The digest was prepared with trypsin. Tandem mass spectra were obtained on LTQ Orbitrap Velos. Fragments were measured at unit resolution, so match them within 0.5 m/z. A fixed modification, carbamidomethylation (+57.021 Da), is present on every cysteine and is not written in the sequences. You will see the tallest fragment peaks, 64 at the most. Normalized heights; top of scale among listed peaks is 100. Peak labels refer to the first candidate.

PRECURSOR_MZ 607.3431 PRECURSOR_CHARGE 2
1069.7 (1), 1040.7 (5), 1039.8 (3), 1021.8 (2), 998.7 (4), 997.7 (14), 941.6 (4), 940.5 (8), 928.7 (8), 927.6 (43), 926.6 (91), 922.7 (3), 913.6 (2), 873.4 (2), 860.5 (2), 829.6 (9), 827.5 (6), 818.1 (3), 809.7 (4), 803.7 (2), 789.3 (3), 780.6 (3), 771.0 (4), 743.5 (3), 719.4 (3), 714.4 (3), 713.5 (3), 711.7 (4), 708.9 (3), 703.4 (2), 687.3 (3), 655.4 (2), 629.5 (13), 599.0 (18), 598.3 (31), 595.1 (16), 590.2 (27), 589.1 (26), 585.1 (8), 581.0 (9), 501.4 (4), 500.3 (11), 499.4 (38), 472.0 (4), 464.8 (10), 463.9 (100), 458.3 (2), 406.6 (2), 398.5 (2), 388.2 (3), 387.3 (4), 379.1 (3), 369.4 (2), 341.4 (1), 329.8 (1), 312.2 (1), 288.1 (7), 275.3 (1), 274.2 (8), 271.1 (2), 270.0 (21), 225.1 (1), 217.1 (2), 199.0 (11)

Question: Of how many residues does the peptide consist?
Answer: It has 11 residues.

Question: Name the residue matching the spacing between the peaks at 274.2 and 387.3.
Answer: The gap amounts to 113.1; the matching residue is leucine or isoleucine (L/I) at residue mass 113.1.

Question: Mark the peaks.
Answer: b2-H2O 199.0, b2 217.1, b3-H2O 270.0, y2 274.2, b3 288.1, y3 387.3, y8++ 463.9, y9++ 499.4, precursor-H2O++ 598.3, y5 629.5, b7 714.4, b8 827.5, y7 829.6, y8 926.6, y8 isotope 927.6, b9 940.5, b9 isotope 941.6, y9 997.7, y9 isotope 998.7

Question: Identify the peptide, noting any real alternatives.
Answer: DTAPSLEILVR
Estimated confidence: 0.99
Other possibilities: nothing close

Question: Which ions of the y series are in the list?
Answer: y2, y3, y5, y7, y8 and y9.